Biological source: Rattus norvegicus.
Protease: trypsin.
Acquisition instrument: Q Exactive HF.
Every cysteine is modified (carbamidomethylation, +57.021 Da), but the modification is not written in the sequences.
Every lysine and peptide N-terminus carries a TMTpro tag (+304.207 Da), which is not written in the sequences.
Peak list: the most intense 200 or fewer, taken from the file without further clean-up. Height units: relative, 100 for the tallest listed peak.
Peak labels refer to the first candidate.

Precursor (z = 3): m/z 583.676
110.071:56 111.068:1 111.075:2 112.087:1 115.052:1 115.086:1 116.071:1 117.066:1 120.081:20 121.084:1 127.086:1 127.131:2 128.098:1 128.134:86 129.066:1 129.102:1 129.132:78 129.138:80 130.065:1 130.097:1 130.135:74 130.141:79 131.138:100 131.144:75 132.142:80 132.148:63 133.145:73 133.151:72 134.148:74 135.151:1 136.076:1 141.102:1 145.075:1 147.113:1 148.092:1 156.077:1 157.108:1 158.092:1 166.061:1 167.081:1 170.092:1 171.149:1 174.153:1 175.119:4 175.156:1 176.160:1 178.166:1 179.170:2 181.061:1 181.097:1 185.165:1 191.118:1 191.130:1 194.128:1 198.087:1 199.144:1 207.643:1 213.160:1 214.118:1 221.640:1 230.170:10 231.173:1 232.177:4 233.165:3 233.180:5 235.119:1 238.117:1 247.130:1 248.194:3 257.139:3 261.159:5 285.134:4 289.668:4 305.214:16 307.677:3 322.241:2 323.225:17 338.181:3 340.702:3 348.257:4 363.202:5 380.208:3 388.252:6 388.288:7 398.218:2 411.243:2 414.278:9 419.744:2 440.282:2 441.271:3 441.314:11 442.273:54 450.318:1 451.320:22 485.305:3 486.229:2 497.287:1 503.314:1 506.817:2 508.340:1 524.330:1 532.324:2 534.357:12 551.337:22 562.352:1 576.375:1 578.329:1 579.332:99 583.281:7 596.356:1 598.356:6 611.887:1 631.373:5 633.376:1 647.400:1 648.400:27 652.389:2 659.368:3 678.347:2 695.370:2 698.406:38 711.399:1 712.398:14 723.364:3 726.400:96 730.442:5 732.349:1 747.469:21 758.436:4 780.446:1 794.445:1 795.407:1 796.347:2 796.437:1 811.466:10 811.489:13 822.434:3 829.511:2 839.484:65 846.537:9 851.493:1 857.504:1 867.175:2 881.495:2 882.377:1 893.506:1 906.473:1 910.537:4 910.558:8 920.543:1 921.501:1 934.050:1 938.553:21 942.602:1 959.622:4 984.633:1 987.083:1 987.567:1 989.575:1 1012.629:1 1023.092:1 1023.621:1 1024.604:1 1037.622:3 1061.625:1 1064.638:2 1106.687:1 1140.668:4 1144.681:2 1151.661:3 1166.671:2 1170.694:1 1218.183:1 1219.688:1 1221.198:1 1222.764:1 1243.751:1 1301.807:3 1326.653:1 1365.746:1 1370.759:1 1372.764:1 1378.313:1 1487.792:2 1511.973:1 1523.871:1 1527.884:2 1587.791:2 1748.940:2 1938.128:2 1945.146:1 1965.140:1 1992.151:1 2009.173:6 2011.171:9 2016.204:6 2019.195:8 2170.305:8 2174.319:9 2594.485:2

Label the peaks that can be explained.
110.07 imm H; 111.08 imm H isotope; 120.08 imm F; 121.08 imm F isotope; 127.13 reporter ion; 128.13 reporter ion; 129.13 reporter ion; 129.14 reporter ion; 130.14 reporter ion; 130.14 reporter ion; 131.14 reporter ion; 131.14 reporter ion; 132.14 reporter ion; 132.15 reporter ion; 133.15 reporter ion; 133.15 reporter ion; 134.15 reporter ion; 135.15 reporter ion; 171.15 internal VV-CO; 185.17 internal LV-CO; 199.14 internal VV; 213.16 internal LV; 214.12 internal VN; 221.64 b_1++; 233.17 internal FL-CO; 257.14 internal HF-CO; 261.16 internal FL; 285.13 internal HF; 305.21 tag ion; 398.22 internal HFL; 411.24 b_4-H2O++; 414.28 a_1; 442.27 b_1; 451.32 y_1; 497.29 internal HFLV; 534.36 y_2-CH4SO; 551.34 a_2; 579.33 b_2; 598.36 y_2; 648.40 y_3-CH4SO; 695.37 y_3-NH3; 698.41 a_3; 712.40 y_3; 726.40 b_3; 747.47 y_4-CH4SO; 794.45 y_4-NH3; 811.47 y_4; 811.49 a_4; 839.48 b_4; 846.54 y_5-CH4SO; 893.51 y_5-NH3; 910.54 y_5; 910.56 a_5; 920.54 b_5-H2O; 938.55 b_5; 959.62 y_6-CH4SO; 1023.62 y_6; 1037.62 b_6; 1106.69 y_7-CH4SO; 1151.66 b_7; 1170.69 y_7; 1243.75 y_8-CH4SO

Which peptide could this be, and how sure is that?
- HHFLVVNM[Oxidation]K, 0.99